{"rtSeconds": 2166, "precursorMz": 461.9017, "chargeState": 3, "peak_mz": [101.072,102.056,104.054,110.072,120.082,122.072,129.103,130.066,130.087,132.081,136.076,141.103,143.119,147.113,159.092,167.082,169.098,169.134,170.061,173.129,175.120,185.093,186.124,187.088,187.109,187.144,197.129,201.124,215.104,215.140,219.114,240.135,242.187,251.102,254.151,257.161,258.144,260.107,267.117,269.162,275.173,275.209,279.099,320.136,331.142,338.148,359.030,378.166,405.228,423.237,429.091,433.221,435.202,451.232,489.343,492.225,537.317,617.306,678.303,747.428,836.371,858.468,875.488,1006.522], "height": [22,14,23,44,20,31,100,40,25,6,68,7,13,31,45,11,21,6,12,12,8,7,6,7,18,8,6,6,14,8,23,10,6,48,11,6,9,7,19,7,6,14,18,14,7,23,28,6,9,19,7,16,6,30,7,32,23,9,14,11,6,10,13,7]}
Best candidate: VDYMQEETLKK
P(correct): 0.99
Other contenders: none in contention
Mods: none | Error: +5.8 ppm | Explained intensity: 34% | Cleavages seen: 7 of 10 | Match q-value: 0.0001 | Protein: Similar to DnaK suppressor protein (dksA, Q1Q506) | Location: 39-49 | Species: Kuenenia stuttgartiensis | Observed mass: 1382.683 Da | Residues the ladder does not order: V1-D2, T8-L9
Peaks accounted for: 129.103 = y1-H2O+, 136.076 = Y immonium, 147.113 = y1+, 130.087 = y1-NH3+, 104.054 = M immonium, 101.072 = Q immonium, 187.109 = a2+, 215.104 = b2+, 102.056 = E immonium, 275.209 = y2+, 875.488 = y7+, 747.428 = y6+, 858.468 = y7-NH3+, 489.343 = y4+, 1006.522 = y8+, 378.166 = b3+

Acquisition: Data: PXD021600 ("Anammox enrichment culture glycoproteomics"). The study's record names Candidatus Kuenenia stuttgartensis and Candidatus Brocadia sapporoensis. Sample conditions: material: enrichment culture biomass. Proteins were digested with trypsin. Spectra were recorded on Q Exactive using HCD fragmentation.